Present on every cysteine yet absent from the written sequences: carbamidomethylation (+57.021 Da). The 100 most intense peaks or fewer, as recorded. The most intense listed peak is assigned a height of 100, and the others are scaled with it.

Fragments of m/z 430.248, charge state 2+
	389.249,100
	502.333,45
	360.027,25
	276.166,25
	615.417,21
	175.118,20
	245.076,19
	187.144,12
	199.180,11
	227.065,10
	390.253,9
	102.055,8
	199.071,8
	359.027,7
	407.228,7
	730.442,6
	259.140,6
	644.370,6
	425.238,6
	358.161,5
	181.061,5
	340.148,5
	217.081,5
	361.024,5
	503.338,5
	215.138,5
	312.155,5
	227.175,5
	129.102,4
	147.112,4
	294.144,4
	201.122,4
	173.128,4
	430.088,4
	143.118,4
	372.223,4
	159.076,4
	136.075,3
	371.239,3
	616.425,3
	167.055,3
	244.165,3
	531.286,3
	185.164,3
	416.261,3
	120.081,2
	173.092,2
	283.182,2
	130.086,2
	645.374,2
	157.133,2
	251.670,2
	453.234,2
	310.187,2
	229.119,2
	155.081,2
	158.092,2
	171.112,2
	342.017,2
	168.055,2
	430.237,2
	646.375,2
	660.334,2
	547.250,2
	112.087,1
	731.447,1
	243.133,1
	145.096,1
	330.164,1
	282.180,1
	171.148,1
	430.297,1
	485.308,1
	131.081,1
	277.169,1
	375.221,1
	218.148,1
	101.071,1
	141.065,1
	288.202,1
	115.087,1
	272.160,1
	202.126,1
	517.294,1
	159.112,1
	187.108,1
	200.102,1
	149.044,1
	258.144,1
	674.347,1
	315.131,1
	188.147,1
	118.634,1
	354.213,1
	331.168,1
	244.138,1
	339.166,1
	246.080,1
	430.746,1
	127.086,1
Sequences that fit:
#1 EDLILTR	secure
Share of listed intensity explained: 66%
Bonds covered: 6 of 6
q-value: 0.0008
Precursor neutral mass: 858.481 Da
Identified fragments:
m/z 102.055: a1
m/z 112.087: imm(R-NH3)
m/z 158.092: y1-NH3
m/z 175.118: y1
m/z 187.144: int. LT-CO
m/z 188.147: int. LT-CO M+1
m/z 199.180: int. LI-CO
m/z 201.122: int. DL-CO
m/z 202.126: int. DL-CO M+1
m/z 215.138: int. LT
m/z 217.081: a2
m/z 227.065: b2-H2O
m/z 227.175: int. LI
m/z 229.119: int. DL
m/z 245.076: b2
m/z 246.080: b2 M+1
m/z 251.670: y4++
m/z 259.140: y2-NH3
m/z 276.166: y2
m/z 277.169: y2 M+1
m/z 330.164: a3
m/z 340.148: b3-H2O
m/z 358.161: b3
m/z 371.239: y3-H2O
m/z 372.223: y3-NH3
m/z 389.249: y3
m/z 390.253: y3 M+1
m/z 453.234: b4-H2O
m/z 485.308: y4-NH3
m/z 502.333: y4
m/z 503.338: y4 M+1
m/z 615.417: y5
m/z 616.425: y5 M+1
m/z 730.442: y6
m/z 731.447: y6 M+1

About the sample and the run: Sampled organism(s): Marchantia polymorpha. Conditions of this sample: run type: fraction series; material: thallus with rhizoids; pooled conditions: Tak-1, Tak-2, Mpfer-1, Mpmri-1; extract: strong cation exchange fractionation; fraction: SCX fraction 5. Digestion of the proteins employed trypsin. Instrument used: Q Exactive Plus. Fragmentation used: HCD.